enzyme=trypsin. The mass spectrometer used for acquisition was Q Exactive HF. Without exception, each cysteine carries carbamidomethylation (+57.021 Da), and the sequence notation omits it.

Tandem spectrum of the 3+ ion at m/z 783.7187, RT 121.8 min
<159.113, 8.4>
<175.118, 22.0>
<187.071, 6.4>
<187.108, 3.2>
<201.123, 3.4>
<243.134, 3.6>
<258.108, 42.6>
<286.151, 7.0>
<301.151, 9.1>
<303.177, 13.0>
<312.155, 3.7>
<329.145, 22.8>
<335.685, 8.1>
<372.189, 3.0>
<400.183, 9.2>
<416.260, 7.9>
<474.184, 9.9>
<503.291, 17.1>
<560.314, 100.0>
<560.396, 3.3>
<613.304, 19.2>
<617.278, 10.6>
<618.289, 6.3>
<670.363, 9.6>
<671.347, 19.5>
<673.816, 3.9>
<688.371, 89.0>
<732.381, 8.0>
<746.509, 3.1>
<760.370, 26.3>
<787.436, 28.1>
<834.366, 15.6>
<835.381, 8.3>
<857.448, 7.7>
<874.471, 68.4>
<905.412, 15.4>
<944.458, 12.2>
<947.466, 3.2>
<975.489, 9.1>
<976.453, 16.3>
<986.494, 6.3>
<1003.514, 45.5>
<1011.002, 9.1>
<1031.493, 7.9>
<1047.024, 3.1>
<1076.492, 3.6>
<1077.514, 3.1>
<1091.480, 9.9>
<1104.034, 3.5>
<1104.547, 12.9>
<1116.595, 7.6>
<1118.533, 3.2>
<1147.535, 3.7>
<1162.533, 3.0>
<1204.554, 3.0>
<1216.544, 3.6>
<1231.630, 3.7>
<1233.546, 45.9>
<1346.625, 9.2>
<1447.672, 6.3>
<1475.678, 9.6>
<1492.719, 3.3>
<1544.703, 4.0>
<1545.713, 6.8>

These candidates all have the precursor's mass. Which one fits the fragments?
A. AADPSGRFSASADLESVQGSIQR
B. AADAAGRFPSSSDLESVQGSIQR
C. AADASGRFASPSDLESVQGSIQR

The answer is B.

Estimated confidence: 0.99
Peak assignments:
560.314  y5
688.371  y6
874.471  y8
1233.546  b13
1003.514  y9
258.108  b3
787.436  y7
760.370  b8
329.145  b4
175.118  y1
671.347  y6-NH3
613.304  b7
503.291  y4
303.177  y2
944.458  b10
617.278  b13²⁺
474.184  internal-PSSSD
1475.678  b15
670.363  y6-H2O
1346.625  b14
400.183  b5
1011.002  y19²⁺
301.151  a4
975.489  y18²⁺
159.113  internal-SV-CO
335.685  y6-H2O²⁺
732.381  a8
1031.493  b11
416.260  y3
857.448  y8-NH3
1116.595  y10
286.151  y2-NH3
1545.713  b16-H2O isotope
187.071  internal-AD
1447.672  a15
986.494  y9-NH3
1544.703  b16-H2O
673.816  b14²⁺
1231.630  y11
243.134  internal-LE
1104.034  y21²⁺
201.123  internal-SI
1492.719  y14
187.108  internal-SV
372.189  a5